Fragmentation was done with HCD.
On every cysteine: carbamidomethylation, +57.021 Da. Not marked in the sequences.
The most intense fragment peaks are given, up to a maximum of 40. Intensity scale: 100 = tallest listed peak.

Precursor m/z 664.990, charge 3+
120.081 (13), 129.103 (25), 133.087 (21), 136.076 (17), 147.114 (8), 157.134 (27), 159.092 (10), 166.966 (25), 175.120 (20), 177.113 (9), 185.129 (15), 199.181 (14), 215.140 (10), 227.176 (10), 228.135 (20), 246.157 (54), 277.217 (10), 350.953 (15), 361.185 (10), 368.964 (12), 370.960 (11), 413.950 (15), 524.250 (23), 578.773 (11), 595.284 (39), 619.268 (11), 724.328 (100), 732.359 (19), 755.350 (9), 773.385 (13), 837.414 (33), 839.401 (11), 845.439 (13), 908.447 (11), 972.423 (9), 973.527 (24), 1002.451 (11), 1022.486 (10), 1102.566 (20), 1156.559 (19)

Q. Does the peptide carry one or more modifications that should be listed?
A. Modifications to report: none.

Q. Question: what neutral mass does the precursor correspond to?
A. Multiplying (m/z − 1.00728) by 3 gives a neutral mass of 1991.948 Da.

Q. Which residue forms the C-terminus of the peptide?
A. R (arginine).

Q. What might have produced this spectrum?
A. AIGGWSGGSPTNAIEAYDAR (confidence 99%)

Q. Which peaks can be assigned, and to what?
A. y1 +R 175.120; y2 +A 246.157; y3 +D 361.185; y4 +Y 524.250; y5 +A 595.284; y6 +E 724.328; y7 +I 837.414; y8 +A 908.447; y9 +N 1022.486; b2 +AI 185.129; b9-H2O 755.350; a2 157.134; int(IGG) 228.135; immonium Y 136.076; immonium W 159.092

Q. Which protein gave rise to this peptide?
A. Kelch-like protein 10 (KLHL10, Q6JEL2), residues 295 to 314.

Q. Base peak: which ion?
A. The signal at m/z 724.328 is annotated y6: the last 6 residues (EAYDAR), charge 1+.